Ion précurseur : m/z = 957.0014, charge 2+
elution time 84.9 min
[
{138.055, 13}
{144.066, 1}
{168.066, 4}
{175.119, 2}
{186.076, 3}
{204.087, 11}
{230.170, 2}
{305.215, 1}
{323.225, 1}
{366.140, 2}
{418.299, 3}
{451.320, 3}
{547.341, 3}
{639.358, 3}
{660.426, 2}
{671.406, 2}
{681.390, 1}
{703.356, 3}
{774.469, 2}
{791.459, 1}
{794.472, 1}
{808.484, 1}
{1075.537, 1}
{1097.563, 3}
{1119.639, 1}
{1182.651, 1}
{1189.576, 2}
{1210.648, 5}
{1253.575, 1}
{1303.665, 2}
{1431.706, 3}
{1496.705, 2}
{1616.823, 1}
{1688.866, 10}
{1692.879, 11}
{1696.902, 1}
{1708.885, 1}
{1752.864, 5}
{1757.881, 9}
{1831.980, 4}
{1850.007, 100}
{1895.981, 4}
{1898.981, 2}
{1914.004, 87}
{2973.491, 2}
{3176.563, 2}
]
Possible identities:
1. (+304.21)-LELNYC(+57.02)IPM(+15.99)GVQR (90%)
Mods: a TMTpro tag on the N-terminus, carbamidomethylation on C6 and oxidation on M9 | Molecular formula: C77[13C]7H138N20[15N]2O24S2 | Monoisotopic mass: 1911.9871 Da | Error: +0.6 ppm | Explained intensity: 10% | Bond coverage: 7 of 12 | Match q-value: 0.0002 | Source protein: Sorting and assembly machinery component 50 homolog (Samm50, Q6AXV4) | Location: 440-452 | Protein's organism: Rattus norvegicus | Measured neutral mass: 1911.988 Da
Fragment annotation:
- 175.119: y1
- 305.215: tag ion
- 418.299: b1
- 547.341: b2
- 639.358: y6-CH4SO
- 660.426: b3
- 703.356: y6
- 774.469: b4
- 1075.537: y9-CH4SO
- 1097.563: b6
- 1182.651: a7
- 1189.576: y10-CH4SO
- 1210.648: b7
- 1253.575: y10
- 1431.706: y12-CH4SO

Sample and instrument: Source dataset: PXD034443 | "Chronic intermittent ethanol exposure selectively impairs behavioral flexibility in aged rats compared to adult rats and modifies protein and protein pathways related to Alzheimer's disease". Organism of origin: Rattus norvegicus. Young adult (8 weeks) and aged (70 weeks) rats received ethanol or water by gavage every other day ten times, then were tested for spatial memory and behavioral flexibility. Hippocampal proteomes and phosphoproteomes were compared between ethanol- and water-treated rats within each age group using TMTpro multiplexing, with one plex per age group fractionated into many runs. Recorded for this sample: material: hippocampus; time: young adult (8 weeks old at start); tmt mix: ethanol gavage and water gavage rats; fraction: 6. Proteolytic enzyme: trypsin. Instrument of acquisition: Q Exactive HF.